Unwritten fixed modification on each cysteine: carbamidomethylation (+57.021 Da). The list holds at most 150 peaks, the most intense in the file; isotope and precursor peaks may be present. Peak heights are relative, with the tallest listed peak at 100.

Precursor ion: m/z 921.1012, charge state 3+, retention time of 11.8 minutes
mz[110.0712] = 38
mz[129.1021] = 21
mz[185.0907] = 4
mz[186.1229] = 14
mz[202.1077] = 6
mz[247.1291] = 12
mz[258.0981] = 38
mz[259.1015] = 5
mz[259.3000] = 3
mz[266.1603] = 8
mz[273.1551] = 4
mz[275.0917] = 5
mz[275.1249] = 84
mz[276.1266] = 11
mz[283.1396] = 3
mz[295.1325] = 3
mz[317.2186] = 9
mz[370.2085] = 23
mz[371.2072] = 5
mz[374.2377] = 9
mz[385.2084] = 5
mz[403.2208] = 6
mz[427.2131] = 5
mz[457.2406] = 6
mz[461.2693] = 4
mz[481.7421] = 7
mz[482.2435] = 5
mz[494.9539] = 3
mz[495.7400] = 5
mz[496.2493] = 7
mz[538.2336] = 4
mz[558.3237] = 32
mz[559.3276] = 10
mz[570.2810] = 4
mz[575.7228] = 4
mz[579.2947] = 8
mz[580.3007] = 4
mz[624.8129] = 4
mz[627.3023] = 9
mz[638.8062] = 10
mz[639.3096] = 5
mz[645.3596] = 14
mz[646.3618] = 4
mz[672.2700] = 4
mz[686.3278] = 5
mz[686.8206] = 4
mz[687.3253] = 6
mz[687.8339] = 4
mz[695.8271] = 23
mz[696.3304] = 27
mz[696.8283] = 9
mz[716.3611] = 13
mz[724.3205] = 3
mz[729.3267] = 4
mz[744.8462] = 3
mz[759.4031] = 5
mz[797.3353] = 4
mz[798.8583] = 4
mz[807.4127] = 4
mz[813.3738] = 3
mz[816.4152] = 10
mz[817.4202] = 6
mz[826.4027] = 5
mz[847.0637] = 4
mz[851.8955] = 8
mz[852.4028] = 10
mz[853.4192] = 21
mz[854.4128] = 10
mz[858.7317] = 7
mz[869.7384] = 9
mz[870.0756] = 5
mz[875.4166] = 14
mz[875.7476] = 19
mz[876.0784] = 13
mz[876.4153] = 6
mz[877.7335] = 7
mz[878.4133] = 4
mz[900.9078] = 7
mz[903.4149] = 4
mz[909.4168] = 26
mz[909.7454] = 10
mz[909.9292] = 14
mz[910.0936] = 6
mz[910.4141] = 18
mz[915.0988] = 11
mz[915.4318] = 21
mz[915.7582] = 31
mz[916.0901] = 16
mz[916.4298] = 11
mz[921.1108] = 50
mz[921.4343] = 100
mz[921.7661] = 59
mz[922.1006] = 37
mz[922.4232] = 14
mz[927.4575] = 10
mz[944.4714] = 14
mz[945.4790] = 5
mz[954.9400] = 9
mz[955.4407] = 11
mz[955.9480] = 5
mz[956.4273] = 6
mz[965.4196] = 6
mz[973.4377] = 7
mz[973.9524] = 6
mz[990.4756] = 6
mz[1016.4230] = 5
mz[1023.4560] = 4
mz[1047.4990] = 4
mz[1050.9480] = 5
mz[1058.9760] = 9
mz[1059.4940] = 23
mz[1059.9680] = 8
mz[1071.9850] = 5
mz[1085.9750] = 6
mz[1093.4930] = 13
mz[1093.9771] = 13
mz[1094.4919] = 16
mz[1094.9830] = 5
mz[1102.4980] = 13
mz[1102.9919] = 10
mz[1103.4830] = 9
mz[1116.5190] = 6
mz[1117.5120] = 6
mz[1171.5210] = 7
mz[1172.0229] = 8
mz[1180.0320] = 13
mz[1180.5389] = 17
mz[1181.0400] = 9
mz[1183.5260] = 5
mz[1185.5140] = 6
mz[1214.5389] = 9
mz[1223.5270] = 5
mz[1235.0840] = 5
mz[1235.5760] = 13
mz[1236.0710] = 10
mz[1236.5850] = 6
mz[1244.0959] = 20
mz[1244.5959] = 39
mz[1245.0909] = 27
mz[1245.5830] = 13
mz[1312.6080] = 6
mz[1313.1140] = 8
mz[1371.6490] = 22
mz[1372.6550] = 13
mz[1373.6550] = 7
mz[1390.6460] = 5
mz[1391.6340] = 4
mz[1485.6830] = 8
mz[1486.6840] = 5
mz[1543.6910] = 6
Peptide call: HHKGGQAHHGTQNPSQDQGNSPSGKGL 0.99
Modifications: none; Precursor error: -0.3 ppm; Source protein: Semenogelin-2 (SEMG2, Q02383); Position in protein: 129-155; Observed mass: 2760.282 Da; Order taken from the database: G4-A7, T11-Q12, P14-Q16, K25-L27
Peak identities: immonium H = 110.0712, PS internal = 185.0907, KG internal = 186.1229, a2 = 247.1291, GNS internal = 259.1015, HK internal = 266.1603, SGK internal = 273.1551, b2 = 275.1249, b2 isotope = 276.1266, y3 = 317.2186, PSGK internal = 370.2085, y4 = 374.2377, b3-H2O = 385.2084, b3 = 403.2208, b8 2+ = 427.2131, y5 = 461.2693, b9 2+ = 495.7400, y6 = 558.3237, y6 isotope = 559.3276, b6-H2O = 627.3023, b12 2+ = 638.8062, b12 2+ isotope = 639.3096, y7 = 645.3596, y7 isotope = 646.3618, y14 2+ = 686.3278, b13-H2O 2+ = 686.8206, b13-NH3 2+ = 687.3253, b13 2+ = 695.8271, b13 2+ isotope = 696.3304, b13 2+ 2nd isotope = 696.8283, b7 = 716.3611, y8 = 759.4031, y16-NH3 2+ = 798.8583, y9 = 816.4152, y9 isotope = 817.4202, b16 2+ = 851.8955, b16 2+ isotope = 852.4028, b8 = 853.4192, y26 3+ = 875.4166, y26 3+ isotope = 875.7476, y26 3+ 2nd isotope = 876.0784, y26 3+ 3rd isotope = 876.4153, b17-NH3 2+ = 900.9078, b17 2+ = 909.4168, precursor-H2O 3+ = 915.0988, precursor-NH3 3+ = 915.4318, precursor-NH3 3+ isotope = 915.7582, precursor-NH3 3+ 2nd isotope = 916.0901, precursor-NH3 3+ 3rd isotope = 916.4298, y10-NH3 = 927.4575, y10 = 944.4714, y10 isotope = 945.4790, y19 2+ = 954.9400, y19 2+ isotope = 955.4407, y19 2+ 2nd isotope = 955.9480, b18 2+ = 973.4377, b9 = 990.4756, y20 2+ = 1023.4560, b10 = 1047.4990, b20 2+ = 1058.9760, y11 = 1059.4940, b21-H2O 2+ = 1093.4930, b21-NH3 2+ = 1093.9771, b21 2+ = 1102.4980, b21 2+ isotope = 1102.9919, y24-NH3 2+ = 1171.5210, y24-NH3 2+ isotope = 1172.0229, y24 2+ = 1180.0320, y24 2+ isotope = 1180.5389, y24 2+ 2nd isotope = 1181.0400, b23-H2O 2+ = 1185.5140, b24-NH3 2+ = 1214.5389, y25-H2O 2+ = 1235.0840, y25-NH3 2+ = 1235.5760, y25-NH3 2+ isotope = 1236.0710, y25 2+ = 1244.0959, y25 2+ isotope = 1244.5959, y25 2+ 2nd isotope = 1245.0909, y25 2+ 3rd isotope = 1245.5830, y26 2+ = 1312.6080, y26 2+ isotope = 1313.1140, y14 = 1371.6490, y14 isotope = 1372.6550, y14 2nd isotope = 1373.6550, b13 = 1390.6460, y15 = 1485.6830, y15 isotope = 1486.6840

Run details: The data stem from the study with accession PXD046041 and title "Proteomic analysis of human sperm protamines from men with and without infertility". The specimen is from Homo sapiens. The proteins underwent chymotrypsin digestion. Acquisition instrument: Orbitrap Fusion Lumos.